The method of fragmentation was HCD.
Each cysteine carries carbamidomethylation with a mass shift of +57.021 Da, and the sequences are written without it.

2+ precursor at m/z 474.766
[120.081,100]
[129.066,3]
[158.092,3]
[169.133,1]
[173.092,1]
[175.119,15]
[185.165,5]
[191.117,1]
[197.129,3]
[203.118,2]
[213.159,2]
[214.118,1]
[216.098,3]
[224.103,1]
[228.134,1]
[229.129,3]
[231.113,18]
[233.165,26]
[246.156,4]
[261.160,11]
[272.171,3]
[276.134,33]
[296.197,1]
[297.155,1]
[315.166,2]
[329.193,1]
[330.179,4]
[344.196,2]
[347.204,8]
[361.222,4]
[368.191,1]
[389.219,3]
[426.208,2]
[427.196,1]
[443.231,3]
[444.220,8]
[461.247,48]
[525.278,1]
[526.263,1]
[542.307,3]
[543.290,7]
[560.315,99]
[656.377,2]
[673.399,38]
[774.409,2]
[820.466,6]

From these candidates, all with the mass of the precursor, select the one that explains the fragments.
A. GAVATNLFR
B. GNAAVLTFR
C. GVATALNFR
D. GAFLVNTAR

Final answer: D, GAFLVNTAR.

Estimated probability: 0.99
Peak identities: y1 = 175.119 | y2 = 246.156 | y3 = 347.204 | y4 = 461.247 | y5 = 560.315 | y6 = 673.399 | y7 = 820.466 | b2 = 129.066 | b3 = 276.134 | b4 = 389.219 | b8 = 774.409 | y1-NH3 = 158.092 | y2-NH3 = 229.129 | y3-H2O = 329.193 | y3-NH3 = 330.179 | y4-NH3 = 444.220 | y5-H2O = 542.307 | y5-NH3 = 543.290 | y6-NH3 = 656.377 | a4 = 361.222 | int TA = 173.092 | int LV-CO = 185.165 | int LV = 213.159 | int VN = 214.118 | int NT = 216.098 | int FL-CO = 233.165 | int FL = 261.160 | int VNT-H2O = 297.155 | int VNT = 315.166 | imm F = 120.081